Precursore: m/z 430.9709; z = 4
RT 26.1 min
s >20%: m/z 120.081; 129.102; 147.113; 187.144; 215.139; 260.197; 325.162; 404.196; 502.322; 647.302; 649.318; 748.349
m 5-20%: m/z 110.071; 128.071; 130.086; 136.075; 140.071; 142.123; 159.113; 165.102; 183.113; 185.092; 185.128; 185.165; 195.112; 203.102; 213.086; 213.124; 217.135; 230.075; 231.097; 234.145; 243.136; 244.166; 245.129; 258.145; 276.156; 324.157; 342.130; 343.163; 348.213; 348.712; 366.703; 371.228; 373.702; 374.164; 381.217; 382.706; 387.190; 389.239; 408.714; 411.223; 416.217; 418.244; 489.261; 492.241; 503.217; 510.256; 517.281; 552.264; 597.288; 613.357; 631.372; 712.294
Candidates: {"KKHPDASVNFSEFSK": "very high"}
Mods: none
Monoisotopic mass: 1719.8580 Da
Intensity explained: 30%
Bond coverage: 8 of 14
Precursor neutral mass: 1719.854 Da
Fragment matches: 120.081 [F immonium] | 147.113 [y(1)] | 129.102 [b(2)(2+)] | 597.288 [y(5)] | 130.086 [y(1)-17] | 234.145 [y(2)] | 382.706 [b(7)(2+)] | 489.261 [b(9)(2+)] | 381.217 [y(3)] | 510.256 [y(4)] | 492.241 [y(4)-18] | 110.071 [H immonium] | 258.145 [int ASV] | 373.702 [b(7)-18(2+)]

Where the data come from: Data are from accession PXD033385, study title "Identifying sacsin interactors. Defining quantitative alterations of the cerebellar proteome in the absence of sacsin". The study covers Homo sapiens and Mus musculus. Experimental condition: strain: C57BL/6; material: cerebellum; genotype: wild type; extract: whole tissue lysate (8 M urea); method: Orbitrap Exploris 480. Peptides were generated by digestion with trypsin. The experiment used HCD for fragmentation.